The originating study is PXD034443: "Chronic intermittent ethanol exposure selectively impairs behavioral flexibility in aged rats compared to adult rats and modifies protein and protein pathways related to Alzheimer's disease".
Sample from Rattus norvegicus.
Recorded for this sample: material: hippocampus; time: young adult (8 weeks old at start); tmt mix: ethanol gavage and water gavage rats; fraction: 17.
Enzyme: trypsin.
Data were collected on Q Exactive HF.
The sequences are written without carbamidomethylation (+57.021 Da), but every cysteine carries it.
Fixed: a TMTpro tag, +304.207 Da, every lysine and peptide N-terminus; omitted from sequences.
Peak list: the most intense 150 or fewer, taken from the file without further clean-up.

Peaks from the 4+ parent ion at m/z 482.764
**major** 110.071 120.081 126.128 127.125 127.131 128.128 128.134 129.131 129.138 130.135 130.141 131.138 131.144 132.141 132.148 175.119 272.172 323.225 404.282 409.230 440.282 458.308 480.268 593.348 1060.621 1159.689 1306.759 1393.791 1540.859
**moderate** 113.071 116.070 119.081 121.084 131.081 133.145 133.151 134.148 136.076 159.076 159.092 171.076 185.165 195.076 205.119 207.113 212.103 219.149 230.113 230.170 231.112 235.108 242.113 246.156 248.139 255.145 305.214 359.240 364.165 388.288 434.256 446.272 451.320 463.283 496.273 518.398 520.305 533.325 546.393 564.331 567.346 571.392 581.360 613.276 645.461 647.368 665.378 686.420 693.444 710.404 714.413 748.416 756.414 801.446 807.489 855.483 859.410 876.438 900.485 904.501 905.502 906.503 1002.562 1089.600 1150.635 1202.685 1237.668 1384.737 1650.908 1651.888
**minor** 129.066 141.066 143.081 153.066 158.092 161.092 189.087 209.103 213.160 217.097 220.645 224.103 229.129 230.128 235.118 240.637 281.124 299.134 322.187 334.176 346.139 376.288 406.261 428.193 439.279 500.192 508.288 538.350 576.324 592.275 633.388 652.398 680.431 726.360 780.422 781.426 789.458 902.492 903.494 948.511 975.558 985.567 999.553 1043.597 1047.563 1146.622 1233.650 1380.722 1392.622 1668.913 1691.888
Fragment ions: imm H (110.071) | imm F (120.081) | imm F 13C (121.084) | tag reporter (126.128) | tag reporter (127.125) | tag reporter (127.131) | tag reporter (128.128) | tag reporter (128.134) | tag reporter (129.131) | tag reporter (129.138) | tag reporter (130.135) | tag reporter (130.141) | tag reporter (131.138) | tag reporter (131.144) | tag reporter (132.141) | tag reporter (132.148) | tag reporter (133.145) | tag reporter (133.151) | tag reporter (134.148) | imm Y (136.076) | y_1-NH3 (158.092) | y_1 (175.119) | y_3++ (205.119) | y_4++ (240.637) | y_2-NH3 (255.145) | y_2 (272.172) | cleaved tag (305.214) | internal LAH (322.187) | internal SFV (334.176) | y_3 (409.230) | b_2 (463.283) | y_4 (480.268) | b_3 (564.331) | y_5-NH3 (576.324) | y_5 (593.348) | y_6 (756.414) | y_7 (855.483)
Top candidate: ASTQFSFVYLAHPR
Certainty: high, 99%
Modified residues: only the fixed ones; Chemical formula: C84[13C]7H135N21[15N]2O23; Calculated mass: 1927.0277 Da; Share of listed intensity explained: 44%; Bond coverage: 9 of 13; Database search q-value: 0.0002; Observed mass: 1927.027 Da; Stretches of unproven order: A1-S2, Q4-F7